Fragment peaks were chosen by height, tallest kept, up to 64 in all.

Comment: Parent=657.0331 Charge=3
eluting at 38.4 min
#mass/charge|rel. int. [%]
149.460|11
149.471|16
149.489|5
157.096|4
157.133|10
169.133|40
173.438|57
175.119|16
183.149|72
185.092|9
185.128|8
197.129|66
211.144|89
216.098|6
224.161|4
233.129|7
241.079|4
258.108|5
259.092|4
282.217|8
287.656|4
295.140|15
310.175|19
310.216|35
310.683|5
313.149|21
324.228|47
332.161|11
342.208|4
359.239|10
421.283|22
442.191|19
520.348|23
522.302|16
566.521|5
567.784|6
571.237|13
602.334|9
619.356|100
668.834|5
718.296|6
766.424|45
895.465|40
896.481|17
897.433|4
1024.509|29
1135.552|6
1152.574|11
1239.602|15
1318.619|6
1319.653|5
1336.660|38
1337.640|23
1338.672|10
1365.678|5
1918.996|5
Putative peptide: [Delta:H(2)C(2)]-ALLPVIPSQEEFPYAIR
Chance of being right: 85%
Close rivals: none found
Modifications: an acetaldehyde adduct on the N-terminus
Precursor error: +2.8 ppm
Matched intensity: 76%
Backbone bonds with an ion: 14 of 16
Protein: Polyribonucleotide nucleotidyltransferase (pnp, Q18BI4)
Measured neutral mass: 1968.077 Da
Order not shown by the fragments: A1-L2, A15-I16
Identified fragments:
157.096  internal PS-CO
157.133  internal AI-CO
169.133  internal PV-CO
175.119  y_1
183.149  a_2
185.092  internal PS
185.128  internal AI
197.129  internal PV
211.144  b_2
216.098  internal SQ
258.108  internal QE
259.092  internal EE
295.140  internal PSQ-H2O
313.149  internal PSQ
324.228  b_3
332.161  internal PYA
342.208  y_3-NH3
359.239  y_3
421.283  b_4
442.191  internal PSQE
520.348  b_5
522.302  y_4
567.784  y_9-H2O^2+
571.237  internal PSQEE
602.334  y_5-NH3
619.356  y_5
668.834  y_11^2+
766.424  y_6
895.465  y_7
1024.509  y_8
1135.552  y_9-NH3
1152.574  y_9
1239.602  y_10
1336.660  y_11

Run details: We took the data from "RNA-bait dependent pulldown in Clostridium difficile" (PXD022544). This sample is of Clostridioides difficile 630 origin. The digest was prepared with trypsin. Fragmentation was carried out by HCD, with Orbitrap Fusion as the instrument.